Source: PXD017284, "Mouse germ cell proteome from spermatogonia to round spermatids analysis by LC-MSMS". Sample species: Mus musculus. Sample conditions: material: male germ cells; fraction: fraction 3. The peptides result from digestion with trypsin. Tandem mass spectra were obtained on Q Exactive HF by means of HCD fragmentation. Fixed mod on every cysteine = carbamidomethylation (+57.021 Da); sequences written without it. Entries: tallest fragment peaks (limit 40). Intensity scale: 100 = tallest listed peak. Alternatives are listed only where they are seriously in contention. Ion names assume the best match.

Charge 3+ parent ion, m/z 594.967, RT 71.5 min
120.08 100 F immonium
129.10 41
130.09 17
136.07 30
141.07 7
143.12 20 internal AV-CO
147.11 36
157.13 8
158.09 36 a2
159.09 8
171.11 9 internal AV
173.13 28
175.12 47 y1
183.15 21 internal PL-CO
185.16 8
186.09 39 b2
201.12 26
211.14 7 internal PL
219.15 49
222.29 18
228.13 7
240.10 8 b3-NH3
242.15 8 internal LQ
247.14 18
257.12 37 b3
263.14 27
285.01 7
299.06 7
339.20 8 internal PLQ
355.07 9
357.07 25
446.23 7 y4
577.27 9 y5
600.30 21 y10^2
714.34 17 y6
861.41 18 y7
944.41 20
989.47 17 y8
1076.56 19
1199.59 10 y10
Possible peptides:
* NAAVIDPLQFHMGVDR (99%)
Molecular formula: C78H123N23O23S | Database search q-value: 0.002 | Observed mass: 1781.879 Da | Order not shown by the fragments: N1-A2, V4-D6, P7-L8, G13-D15